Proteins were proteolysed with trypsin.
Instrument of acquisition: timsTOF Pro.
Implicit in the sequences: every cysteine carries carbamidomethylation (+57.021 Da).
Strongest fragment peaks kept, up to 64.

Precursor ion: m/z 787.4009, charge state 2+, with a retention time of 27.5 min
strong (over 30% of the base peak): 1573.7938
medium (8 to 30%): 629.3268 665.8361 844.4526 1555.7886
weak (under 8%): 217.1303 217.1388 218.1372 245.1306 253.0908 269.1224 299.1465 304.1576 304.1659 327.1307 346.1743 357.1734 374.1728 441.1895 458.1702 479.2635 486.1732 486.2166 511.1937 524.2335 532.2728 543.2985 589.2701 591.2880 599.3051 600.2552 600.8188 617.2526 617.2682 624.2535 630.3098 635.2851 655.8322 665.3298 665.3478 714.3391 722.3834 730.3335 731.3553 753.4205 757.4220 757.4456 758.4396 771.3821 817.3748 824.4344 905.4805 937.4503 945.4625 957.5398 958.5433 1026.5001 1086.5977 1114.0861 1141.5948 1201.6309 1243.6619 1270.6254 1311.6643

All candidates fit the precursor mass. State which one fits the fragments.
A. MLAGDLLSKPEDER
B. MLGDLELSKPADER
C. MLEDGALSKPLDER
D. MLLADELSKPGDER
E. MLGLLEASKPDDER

C fits best. b and y ion matches: 5 for A, 4 for B, 17 for C, 4 for D and 4 for E.

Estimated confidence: 99%
Explained peaks:
y2: 304.16
y4: 532.27
y5: 629.33
y6: 757.42
y7: 844.45
y8: 957.54
y8++: 479.26
y10++: 543.30
y11++: 600.82
y12++: 665.33
b2: 245.13
b3: 374.17
b6: 617.25
b7: 730.33
b8: 817.37
b9: 945.46
b12: 1270.63
y12-H2O: 1311.66
a2: 217.14
a3: 346.17
DGAL internal: 357.17